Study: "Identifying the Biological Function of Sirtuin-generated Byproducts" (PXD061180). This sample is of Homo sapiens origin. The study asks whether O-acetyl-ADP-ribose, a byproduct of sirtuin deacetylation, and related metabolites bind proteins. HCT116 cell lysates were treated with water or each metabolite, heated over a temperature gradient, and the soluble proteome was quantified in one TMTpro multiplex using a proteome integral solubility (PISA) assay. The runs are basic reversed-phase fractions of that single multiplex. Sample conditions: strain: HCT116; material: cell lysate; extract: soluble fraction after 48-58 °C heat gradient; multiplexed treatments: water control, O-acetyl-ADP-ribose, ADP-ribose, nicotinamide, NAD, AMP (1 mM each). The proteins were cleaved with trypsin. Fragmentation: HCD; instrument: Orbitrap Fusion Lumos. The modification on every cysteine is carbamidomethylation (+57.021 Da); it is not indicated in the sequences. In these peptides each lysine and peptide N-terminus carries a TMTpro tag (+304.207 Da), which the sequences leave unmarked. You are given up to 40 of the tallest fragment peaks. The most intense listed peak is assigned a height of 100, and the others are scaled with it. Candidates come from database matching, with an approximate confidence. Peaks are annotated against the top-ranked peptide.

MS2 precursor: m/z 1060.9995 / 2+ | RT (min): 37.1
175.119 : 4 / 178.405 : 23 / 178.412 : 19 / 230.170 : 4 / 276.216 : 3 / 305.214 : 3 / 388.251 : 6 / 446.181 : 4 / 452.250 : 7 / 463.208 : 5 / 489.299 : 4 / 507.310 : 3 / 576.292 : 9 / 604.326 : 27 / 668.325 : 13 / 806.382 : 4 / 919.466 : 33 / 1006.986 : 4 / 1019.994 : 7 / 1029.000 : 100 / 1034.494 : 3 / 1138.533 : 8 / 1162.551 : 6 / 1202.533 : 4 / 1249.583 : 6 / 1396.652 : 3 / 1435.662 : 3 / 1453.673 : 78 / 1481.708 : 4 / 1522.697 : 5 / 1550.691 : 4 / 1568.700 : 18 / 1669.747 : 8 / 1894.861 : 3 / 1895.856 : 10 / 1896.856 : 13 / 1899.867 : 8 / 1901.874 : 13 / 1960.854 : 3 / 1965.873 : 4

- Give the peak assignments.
  175.119 is y1 +R; 463.208 is y3 +CQ; 576.292 is y4 +I; 806.382 is y6 +TE; 919.466 is y7 +L; 1034.494 is y8 +D; 1162.551 is y10 +GA; 1249.583 is y11 +S; 1396.652 is y12 +F; 1453.673 is y13 +G; 1568.700 is y14 +N(deam); 1669.747 is y15 +T; 452.250 is b1 +M(ox); 668.325 is b3 +TN(deam); 1202.533 is b9; 446.181 is y3-NH3; 1435.662 is y13-H2O; 1550.691 is y14-H2O; 489.299 is b2-CH4SO; 604.326 is b3-CH4SO; 1138.533 is b9-CH4SO; 1481.708 is b12-CH4SO; 1029.000 is p-CH4SO++; 305.214 is intact tag

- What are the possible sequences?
  M(ox)TN(deam)GFSGADLTEICQR
Est. probability: 0.99

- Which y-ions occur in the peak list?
  y1, y3, y4, y6, y7, y8, y10, y11, y12, y13, y14 and y15.